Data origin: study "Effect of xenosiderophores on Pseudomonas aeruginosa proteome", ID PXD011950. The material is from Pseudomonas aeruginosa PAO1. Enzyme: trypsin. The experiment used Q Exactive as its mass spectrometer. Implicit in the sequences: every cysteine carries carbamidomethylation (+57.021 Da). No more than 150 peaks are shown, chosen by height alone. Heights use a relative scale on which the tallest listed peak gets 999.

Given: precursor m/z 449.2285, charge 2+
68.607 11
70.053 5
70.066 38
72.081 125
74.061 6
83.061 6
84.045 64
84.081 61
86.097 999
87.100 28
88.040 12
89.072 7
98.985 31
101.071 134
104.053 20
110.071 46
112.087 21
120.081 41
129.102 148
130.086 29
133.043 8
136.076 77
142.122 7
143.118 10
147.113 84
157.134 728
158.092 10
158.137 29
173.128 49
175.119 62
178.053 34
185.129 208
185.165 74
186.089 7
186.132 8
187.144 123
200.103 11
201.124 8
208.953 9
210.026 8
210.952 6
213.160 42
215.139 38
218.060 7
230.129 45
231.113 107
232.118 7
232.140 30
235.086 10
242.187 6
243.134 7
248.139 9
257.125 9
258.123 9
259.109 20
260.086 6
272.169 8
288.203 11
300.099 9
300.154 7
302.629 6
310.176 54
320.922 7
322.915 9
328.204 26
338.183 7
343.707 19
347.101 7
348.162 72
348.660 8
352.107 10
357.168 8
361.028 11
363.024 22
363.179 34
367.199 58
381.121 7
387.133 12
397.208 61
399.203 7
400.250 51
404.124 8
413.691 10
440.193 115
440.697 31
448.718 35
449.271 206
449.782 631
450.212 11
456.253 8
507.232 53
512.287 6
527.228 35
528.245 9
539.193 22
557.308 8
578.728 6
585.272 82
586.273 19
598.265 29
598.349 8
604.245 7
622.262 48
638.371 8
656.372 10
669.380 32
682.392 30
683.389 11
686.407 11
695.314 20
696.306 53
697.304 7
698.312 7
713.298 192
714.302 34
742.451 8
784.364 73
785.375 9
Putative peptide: LAQGMSYK, probability 99%
PTMs: none; Molecular formula: C39H64N10O12S; Calculated monoisotopic mass: 896.4426 Da; Share of listed intensity explained: 50%; Bond coverage: 7 of 7; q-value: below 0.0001; Protein: Leucine dehydrogenase (ldh, Q9HYI7); Taxon: Pseudomonas aeruginosa; Measured neutral mass: 896.442 Da; Residues whose order the peaks leave open: none
Peak annotations: 84.045: imm Q-17, 84.081: imm K-17, 86.097: imm L/I, 87.100: imm L/I 13C, 101.071: imm Q, 104.053: imm M, 129.102: y1-18, 130.086: y1-17, 136.076: imm Y, 147.113: y1, 157.134: a2, 158.092: int. QG-28, 158.137: a2 13C, 185.129: b2, 186.089: int. QG, 186.132: b2 13C, 200.103: int. AQ, 257.125: int. AQG, 310.176: y2, 348.162: y6-18^2, 357.168: y6^2, 397.208: y3, 528.245: y4, 585.272: y5, 586.273: y5 13C, 695.314: y6-18, 696.306: y6-17, 697.304: y6-17 13C, 784.364: y7
Likely also present: QFDGSMGR/2 at m/z 449.20, with 175.119: y1, 232.140: y2, 363.179: y3, 450.212: y4, 507.232: y5, 622.262: y6